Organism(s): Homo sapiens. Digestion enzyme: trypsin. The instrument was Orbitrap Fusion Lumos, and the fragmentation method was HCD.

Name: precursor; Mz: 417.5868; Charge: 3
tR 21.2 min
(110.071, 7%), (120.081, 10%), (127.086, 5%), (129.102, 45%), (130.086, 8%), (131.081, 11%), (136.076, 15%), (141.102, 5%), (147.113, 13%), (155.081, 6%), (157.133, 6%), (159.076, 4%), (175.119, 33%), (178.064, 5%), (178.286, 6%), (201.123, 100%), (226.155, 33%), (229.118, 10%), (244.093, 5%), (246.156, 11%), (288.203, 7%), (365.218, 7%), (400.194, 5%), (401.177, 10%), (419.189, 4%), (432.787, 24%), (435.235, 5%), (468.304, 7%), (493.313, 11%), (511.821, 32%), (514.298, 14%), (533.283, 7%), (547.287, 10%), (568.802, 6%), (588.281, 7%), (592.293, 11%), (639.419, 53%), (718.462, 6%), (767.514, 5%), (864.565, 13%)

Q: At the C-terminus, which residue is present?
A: Lysine, symbol K.

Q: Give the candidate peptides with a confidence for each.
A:
1) DISAPKPGPLKK (confident)

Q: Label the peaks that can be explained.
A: {"147.113": "y1", "639.419": "y6", "767.514": "y7", "864.565": "y8", "432.787": "y8 2+", "468.304": "y9 2+", "511.821": "y10 2+", "229.118": "b2", "129.102": "y1-H2O", "130.086": "y1-NH3", "201.123": "a2", "127.086": "int PG-CO", "131.081": "int SA-CO", "155.081": "int PG", "159.076": "int SA", "226.155": "int PK", "365.218": "int PGPL", "493.313": "int PGPLK"}

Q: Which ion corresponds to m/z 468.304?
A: m/z 468.304 is due to y9 2+, that is, the last 9 residues (APKPGPLKK), charge 2+.

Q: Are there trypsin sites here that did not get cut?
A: Yes; the enzyme missed 1, after K11.